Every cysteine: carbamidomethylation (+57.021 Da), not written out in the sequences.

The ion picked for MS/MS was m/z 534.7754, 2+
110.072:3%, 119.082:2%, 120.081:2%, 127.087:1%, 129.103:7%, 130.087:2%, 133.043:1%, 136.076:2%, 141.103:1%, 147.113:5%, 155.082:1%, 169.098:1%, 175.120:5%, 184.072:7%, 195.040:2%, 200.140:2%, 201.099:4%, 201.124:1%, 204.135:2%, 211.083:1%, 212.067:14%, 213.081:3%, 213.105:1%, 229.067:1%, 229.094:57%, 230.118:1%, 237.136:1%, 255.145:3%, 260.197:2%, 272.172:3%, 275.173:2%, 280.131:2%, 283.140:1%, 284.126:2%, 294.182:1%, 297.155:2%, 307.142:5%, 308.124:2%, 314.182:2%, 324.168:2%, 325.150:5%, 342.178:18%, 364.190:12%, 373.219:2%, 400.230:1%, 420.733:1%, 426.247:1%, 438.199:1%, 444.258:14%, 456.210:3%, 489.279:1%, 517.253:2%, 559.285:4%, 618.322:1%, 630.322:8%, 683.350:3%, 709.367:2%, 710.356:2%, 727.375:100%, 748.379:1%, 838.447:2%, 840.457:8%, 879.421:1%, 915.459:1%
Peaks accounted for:
175.12,y1
272.17,y2
373.22,y3
444.26,y4
559.29,y5
630.32,y6
727.38,y7
364.19,y7^2
840.46,y8
420.73,y8^2
229.09,b2
342.18,b3
255.15,y2-NH3
426.25,y4-H2O
709.37,y7-H2O
211.08,b2-H2O
212.07,b2-NH3
324.17,b3-H2O
325.15,b3-NH3
201.10,a2
314.18,a3
141.10,PA-CO internal
169.10,PA internal
284.13,PAD internal
456.21,PADAT internal
Potential peptides:
1) NNLPADATPR	secure, 99%
Formula: C44H73N15O16
Calculated monoisotopic mass: 1067.5360 Da
Share of listed intensity explained: 77%
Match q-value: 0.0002
Organism: Danio rerio
Neutral mass: 1067.536 Da
Residues the ladder does not order: none

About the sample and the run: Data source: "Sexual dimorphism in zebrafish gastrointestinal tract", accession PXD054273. The sample was obtained from Danio rerio. Label-free proteomics of the zebrafish gastrointestinal tract to identify proteins underlying sexual dimorphism in digestion, absorption and drug metabolism. Sample details: material: gastrointestinal tract. For digestion, trypsin was used. How were the spectra acquired? On Q Exactive HF, using HCD.